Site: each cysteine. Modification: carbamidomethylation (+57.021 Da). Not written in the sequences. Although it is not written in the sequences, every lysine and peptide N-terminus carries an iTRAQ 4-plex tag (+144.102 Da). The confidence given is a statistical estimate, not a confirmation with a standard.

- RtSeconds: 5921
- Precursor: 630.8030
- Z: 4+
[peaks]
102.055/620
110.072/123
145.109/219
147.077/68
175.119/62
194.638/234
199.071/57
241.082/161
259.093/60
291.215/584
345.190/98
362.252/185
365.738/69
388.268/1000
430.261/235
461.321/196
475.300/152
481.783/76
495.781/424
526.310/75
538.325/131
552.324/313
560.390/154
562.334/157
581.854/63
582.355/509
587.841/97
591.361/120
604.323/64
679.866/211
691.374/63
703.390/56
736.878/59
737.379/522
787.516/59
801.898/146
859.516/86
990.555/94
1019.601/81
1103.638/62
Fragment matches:
y2	388.268
immonium E	102.055
y1	291.215
b11-98^2	737.379
b6^2	495.781
b7^2	552.324
b5^2	430.261
y2^2	194.638
intact tag	145.109
b10-98^2	679.866
internal-EE-18	241.082
y4	562.334
y3	475.300
b12-98^2	801.898
b2	345.190
b8^2	587.841
b6	990.555
b5	859.516
b4^2	365.738
y5	691.374
b7	1103.638
internal-EE	259.093
Best candidate: AEIKEMLAS[Phospho]DDEEESSPK
Probability correct: 99%
Modified residues: phosphorylation on S9; Theoretical neutral mass: 2519.1716 Da; Mass error: +4.5 ppm; Cleavages seen: 11 of 17; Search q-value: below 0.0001; Organism: Mus musculus; Observed mass: 2519.183 Da; Residues whose order the peaks leave open: A1-E2, I3-K4, S9-E13

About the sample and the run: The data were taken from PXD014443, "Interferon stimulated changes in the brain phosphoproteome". Sampled organism(s): Mus musculus. Recorded for this sample: material: primary astrocytes; extract: singly phosphorylated peptides; fraction: 2. Protease for the digest: trypsin. The mass spectrometer was Q Exactive.